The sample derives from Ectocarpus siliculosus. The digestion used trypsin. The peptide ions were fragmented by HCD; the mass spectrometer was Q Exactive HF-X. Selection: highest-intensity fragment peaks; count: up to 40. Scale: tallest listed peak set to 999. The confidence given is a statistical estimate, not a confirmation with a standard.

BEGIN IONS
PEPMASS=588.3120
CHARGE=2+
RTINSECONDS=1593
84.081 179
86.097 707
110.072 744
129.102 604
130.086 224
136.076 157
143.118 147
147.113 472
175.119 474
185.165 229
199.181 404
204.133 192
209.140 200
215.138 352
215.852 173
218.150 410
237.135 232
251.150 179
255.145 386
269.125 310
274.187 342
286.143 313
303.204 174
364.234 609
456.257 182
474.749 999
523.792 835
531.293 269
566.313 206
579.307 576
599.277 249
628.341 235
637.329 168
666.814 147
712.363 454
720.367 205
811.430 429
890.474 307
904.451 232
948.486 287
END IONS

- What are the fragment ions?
  Imm-Y at 136.076 | y1 at 175.119 | y2-NH3 at 255.145 | b2-NH3 at 269.125 | y4 at 456.257 | y9 2+ at 523.792 | precursor-H2O 2+ at 579.307 | y6 at 628.341 | b6 at 720.367 | y8 at 890.474 | b8 at 904.451

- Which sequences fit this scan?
  ERYVTAPSPR - confident, 99%
Looks chimeric with: ILHVLHDEAK/2 at m/z 587.83, with y1 at 147.113 | y2 at 218.150 | b3 at 364.234 | y5 at 599.277 | y6 at 712.363 | y7 at 811.430 | y8 at 948.486